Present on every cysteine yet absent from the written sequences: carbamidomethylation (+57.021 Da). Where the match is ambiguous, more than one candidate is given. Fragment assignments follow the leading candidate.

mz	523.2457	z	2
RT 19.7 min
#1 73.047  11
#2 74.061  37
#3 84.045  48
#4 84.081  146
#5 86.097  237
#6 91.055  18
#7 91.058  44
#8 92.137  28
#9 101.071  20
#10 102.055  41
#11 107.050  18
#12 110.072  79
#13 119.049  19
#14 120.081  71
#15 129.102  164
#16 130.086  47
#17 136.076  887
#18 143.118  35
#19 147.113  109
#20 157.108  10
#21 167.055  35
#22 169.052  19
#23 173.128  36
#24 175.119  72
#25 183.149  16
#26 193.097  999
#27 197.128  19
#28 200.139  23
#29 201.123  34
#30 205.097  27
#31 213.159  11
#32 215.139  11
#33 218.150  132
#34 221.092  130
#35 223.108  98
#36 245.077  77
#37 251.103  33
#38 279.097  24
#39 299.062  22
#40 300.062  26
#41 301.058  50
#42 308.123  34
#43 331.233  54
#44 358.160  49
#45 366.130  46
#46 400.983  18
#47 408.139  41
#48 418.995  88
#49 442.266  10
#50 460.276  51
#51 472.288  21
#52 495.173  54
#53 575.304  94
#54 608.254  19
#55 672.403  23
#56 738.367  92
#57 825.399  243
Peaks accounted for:
147.113	y1
218.150	y2
331.233	y3
460.276	y4
575.304	y5
738.367	y6
825.399	y7
221.092	b2
308.123	b3
129.102	y1-H2O
130.086	y1-NH3
200.139	y2-H2O
201.123	y2-NH3
442.266	y4-H2O
193.097	a2
223.108	internal YS-CO
245.077	internal DE
251.103	internal YS
279.097	internal YD
358.160	internal DEL
366.130	internal SYD
408.139	internal YDE
495.173	internal SYDE
84.045	imm(E-H2O)
84.081	imm(K-NH3)
86.097	imm(L/I)
102.055	imm(E)
136.076	imm(Y)
Assignment: GYSYDELAK
Confidence in the match: 99%
Elemental formula: C47H68N10O17 | Calculated mass: 1044.4764 Da | Mass error: +0.4 ppm | Bonds covered: 7 of 8 | Precursor neutral mass: 1044.477 Da

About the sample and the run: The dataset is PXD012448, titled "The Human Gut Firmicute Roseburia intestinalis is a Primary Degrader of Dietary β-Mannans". Sample organism: Roseburia intestinalis L1-82. The sample: strain: L1-82; genome: PRJNA30005; medium: YCFA with 0.5% acetylated galactoglucomannan; time: mid-exponential phase. Protease for the digest: trypsin. The instrument in this experiment was Q Exactive; ions were fragmented by HCD.